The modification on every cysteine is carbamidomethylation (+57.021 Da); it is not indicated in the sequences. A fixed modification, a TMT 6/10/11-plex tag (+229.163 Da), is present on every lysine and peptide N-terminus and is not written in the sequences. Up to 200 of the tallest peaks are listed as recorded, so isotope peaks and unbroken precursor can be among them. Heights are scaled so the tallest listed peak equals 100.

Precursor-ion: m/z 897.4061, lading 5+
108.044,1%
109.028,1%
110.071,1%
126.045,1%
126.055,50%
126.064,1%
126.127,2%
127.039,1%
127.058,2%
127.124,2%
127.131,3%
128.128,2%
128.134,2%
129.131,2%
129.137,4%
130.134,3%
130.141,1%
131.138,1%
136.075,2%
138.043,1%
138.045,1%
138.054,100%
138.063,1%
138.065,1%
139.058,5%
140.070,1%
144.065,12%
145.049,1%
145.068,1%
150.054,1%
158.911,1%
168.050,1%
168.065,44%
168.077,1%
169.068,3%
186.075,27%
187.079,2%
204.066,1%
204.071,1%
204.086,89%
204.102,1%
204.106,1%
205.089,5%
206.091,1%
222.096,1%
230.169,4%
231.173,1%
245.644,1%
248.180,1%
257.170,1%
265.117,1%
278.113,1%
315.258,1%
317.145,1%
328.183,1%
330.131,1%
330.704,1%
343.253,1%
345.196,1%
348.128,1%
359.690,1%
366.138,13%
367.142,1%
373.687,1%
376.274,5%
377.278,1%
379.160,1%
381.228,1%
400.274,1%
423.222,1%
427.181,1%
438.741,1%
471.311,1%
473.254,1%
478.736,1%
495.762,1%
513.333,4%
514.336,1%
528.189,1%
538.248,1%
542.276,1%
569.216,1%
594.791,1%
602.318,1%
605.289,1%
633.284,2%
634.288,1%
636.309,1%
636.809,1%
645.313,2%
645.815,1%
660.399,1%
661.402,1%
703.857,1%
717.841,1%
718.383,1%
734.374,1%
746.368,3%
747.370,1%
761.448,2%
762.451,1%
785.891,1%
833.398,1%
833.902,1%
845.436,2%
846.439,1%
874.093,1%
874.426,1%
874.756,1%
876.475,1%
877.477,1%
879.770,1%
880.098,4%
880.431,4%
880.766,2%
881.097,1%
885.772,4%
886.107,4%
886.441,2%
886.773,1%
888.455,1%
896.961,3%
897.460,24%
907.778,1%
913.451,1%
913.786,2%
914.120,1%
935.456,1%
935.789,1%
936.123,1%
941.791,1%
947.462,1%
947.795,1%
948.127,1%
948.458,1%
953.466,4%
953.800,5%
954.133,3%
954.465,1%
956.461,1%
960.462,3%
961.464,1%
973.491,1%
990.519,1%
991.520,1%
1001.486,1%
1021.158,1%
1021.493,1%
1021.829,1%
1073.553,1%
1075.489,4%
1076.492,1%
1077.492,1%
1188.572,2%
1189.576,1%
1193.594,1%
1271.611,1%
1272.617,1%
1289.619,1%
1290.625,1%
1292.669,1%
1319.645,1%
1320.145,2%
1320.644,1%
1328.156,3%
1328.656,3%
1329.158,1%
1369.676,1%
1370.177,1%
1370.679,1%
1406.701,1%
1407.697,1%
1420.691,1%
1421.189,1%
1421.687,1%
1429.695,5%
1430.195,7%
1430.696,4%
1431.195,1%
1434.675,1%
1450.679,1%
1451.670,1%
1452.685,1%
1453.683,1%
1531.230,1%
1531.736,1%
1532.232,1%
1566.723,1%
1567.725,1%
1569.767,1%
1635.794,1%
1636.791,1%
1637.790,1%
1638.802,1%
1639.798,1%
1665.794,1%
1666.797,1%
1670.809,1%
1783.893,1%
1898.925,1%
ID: DQCIVDDITYNVN(HexNAc5Hex5)DTFHK selected as M+2 (confidence 90%)
Modifications: an N-glycan of composition HexNAc5Hex5 on N13; Molecular formula: C180[13C]8H296N32[15N]2O88S; Monoisotopic mass: 4479.9662 Da; Matched intensity: 73%; Backbone bonds with an ion: 14 of 17; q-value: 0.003; Protein: Fibronectin (Fn1, P11276); Neutral mass: 4481.994 Da (M+2 peak)
Peak identities: y1 = 376.27, y2 = 513.33, y2++ = 257.17, y3 = 660.40, y4 = 761.45, y5 = 876.48, b1 = 345.20, b2 = 473.25, b3 = 633.28, b4 = 746.37, b5 = 845.44, b6 = 960.46, b7 = 1075.49, b8 = 1188.57, b9 = 1289.62, HexNAc fragment oxonium = 138.05, HexNAc fragment oxonium = 144.07, HexNAc-2H2O oxonium = 168.07, HexNAc-H2O oxonium = 186.08, HexNAc oxonium = 204.09, HexHexNAc oxonium = 366.14, Y0+++ = 885.77, Y1+++ = 953.47, Y0++ = 1328.16, Y1++ = 1429.70, TY internal = 265.12, YN internal = 278.11, IVD internal = 328.18, TYN internal = 379.16, immonium Y = 136.08, whole tag = 230.17, reporter ion = 126.13, reporter ion = 127.12, reporter ion = 127.13, reporter ion = 128.13, reporter ion = 128.13, reporter ion = 129.13, reporter ion = 129.14, reporter ion = 130.13, reporter ion = 130.14, reporter ion = 131.14, HexNAc fragment oxonium 13C = 139.06, HexNAc fragment oxonium 13C = 145.07, HexNAc-2H2O oxonium 13C = 169.07, HexNAc-H2O oxonium 13C = 187.08, HexNAc oxonium 13C = 205.09, HexNAc oxonium 13C2 = 206.09, whole tag 13C = 231.17, HexHexNAc oxonium 13C = 367.14, y1 13C = 377.28, y2 13C = 514.34, b3 13C = 634.29, y3 13C = 661.40, b4 13C = 747.37, y4 13C = 762.45, b5 13C = 846.44, y5 13C = 877.48, Y0+++ 13C = 886.11, Y0+++ 13C2 = 886.44, Y0+++ 13C3 = 886.77, Y1+++ 13C = 953.80, Y1+++ 13C2 = 954.13, Y1+++ 13C3 = 954.47, b6 13C = 961.46, b7 13C = 1076.49, b7 13C2 = 1077.49, b8 13C = 1189.58, b9 13C = 1290.63, Y0++ 13C = 1328.66, Y0++ 13C2 = 1329.16, Y1++ 13C = 1430.20, Y1++ 13C2 = 1430.70, Y1++ 13C3 = 1431.20

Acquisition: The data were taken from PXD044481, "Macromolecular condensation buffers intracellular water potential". Sample from Mus musculus. The sample: material: primary lung fibroblasts; tmt channels: control, hypoosmotic, hyperosmotic, low temperature, high temperature (duplicates) mixed in one run. enzyme=trypsin. MS/MS on Q Exactive, fragmentation by HCD.